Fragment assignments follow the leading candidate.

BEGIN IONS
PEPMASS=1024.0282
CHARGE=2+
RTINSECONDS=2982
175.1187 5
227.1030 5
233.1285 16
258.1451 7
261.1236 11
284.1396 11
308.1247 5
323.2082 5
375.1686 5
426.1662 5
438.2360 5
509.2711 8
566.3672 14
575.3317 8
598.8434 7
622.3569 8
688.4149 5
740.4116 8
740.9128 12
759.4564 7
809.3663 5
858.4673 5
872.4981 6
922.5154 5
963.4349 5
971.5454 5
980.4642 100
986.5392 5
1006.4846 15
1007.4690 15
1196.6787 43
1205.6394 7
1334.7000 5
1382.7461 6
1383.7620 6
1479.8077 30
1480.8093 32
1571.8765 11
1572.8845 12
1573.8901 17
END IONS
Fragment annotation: 438.2360 [y3+ +YQK], 509.2711 [y4+ +A], 622.3569 [y5+ +L], 872.4981 [y7+ +HI], 986.5392 [y8+ +N], 1196.6787 [y10+ +PL], 598.8434 [y10++], 1382.7461 [y11+ +W], 1479.8077 [y12+ +P], 740.4116 [y12++], 308.1247 [b3+ +YGS], 258.1451 [y2-NH3+], 575.3317 [internal PLNHI], 688.4149 [internal PLNHIL], 740.9128 [y12++ iso1], 1480.8093 [y12+ iso1]
First choice: YGSPYPWPLNHILAYQK - firm, 99%
Modified residues: none
Molecular formula: C100H139N23O24
Monoisotopic mass: 2046.0363 Da
Share of listed intensity explained: 40%
Measured neutral mass: 2046.042 Da
Residues whose order the peaks leave open: Y1-S3, P4-Y5, P8-L9, H11-I12, Y15-K17

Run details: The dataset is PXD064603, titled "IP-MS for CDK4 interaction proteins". The sample derives from Homo sapiens. The sample: strain: HEK-293T; material: cells; genotype: Flag-CDK4 overexpression; treatment: anti-Flag immunoprecipitation; time: 48 h after transfection; extract: Flag M2-agarose pull-down, SDS-PAGE. The peptides come from proteins digested with trypsin. Measured on Orbitrap Fusion Lumos (HCD).